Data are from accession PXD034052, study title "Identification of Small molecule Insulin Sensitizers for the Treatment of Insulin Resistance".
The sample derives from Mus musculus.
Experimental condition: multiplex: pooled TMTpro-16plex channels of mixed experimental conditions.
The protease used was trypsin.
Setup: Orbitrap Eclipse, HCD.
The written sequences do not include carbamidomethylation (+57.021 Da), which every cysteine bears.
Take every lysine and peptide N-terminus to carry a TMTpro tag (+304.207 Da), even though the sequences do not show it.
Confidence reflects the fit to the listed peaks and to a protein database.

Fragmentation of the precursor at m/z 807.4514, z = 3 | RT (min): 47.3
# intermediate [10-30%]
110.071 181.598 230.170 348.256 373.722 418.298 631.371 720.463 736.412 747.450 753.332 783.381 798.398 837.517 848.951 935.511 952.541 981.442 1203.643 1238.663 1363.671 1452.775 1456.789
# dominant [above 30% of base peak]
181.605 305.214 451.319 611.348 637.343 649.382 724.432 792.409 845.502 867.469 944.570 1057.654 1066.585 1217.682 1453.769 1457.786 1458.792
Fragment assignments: y1 +K (451.319) | y2 +C (611.348) | y3 +L (724.432) | y4 +L (837.517) | y5 +D (952.541) | y6 +N (1066.585) | y7 +H (1203.643) | y8 +C (1363.671) | b4 (649.382) | b6 +PV (845.502) | b7 +V (944.570) | b8 +L (1057.654) | b9 +C (1217.682) | b12²⁺ +HND (792.409) | b13²⁺ +L (848.951) | y5-NH3 (935.511) | b4-H2O (631.371) | imm H (110.071) | whole tag (305.214)
Hits: {"SLGSPVVLCHNDLLCK": 0.98}
Mods: only the fixed ones
Theoretical neutral mass: 2419.3213 Da
Mass error: +4.6 ppm
Matched intensity: 57%
Backbone bonds with an ion: 11 of 15
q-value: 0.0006
Protein match: Ethanolamine kinase 1 (Etnk1, Q9D4V0)
Residues: 210-225
Taxon: Mus musculus
Neutral mass: 2419.332 Da